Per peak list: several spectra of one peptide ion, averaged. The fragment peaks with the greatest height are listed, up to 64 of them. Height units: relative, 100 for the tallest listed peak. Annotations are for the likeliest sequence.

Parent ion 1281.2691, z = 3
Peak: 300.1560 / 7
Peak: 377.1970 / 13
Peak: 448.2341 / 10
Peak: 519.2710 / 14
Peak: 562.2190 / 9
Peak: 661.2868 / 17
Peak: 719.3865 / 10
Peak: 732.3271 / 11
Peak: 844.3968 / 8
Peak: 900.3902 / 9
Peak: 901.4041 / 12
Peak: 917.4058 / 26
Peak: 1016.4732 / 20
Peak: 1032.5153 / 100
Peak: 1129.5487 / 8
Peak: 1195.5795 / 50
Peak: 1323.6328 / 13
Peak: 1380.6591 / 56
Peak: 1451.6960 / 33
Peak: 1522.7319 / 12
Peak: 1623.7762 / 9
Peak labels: 1032.5153: y10 | 1380.6591: y13 | 1195.5795: y11 | 1451.6960: y14 | 917.4058: b9 | 1016.4732: b10 | 661.2868: b6 | 519.2710: y5 | 1323.6328: y12 | 377.1970: y3 | 1522.7319: y15 | 732.3271: b7 | 719.3865: y7 | 448.2341: y4 | 562.2190: b5 | 1623.7762: y16 | 1129.5487: b11 | 300.1560: b3
Ranking:
#1 AEVM[Oxidation]DVANAVLDGTDAVMLSAETAAGQYPSETVAAMAR (prob. 90%)
Modified residues: oxidation on M4; Elemental formula: C160H261N43O60S3; Monoisotopic mass: 3840.7856 Da; Share of listed intensity explained: 93%; Species: Escherichia coli; Residues whose order the peaks leave open: A1-V3, M4-D5, N8-A9, D12-E22, P29-E31, T32-V33, M36-R38

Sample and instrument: The sample originates from Escherichia coli. Note that fragmentation was by HCD.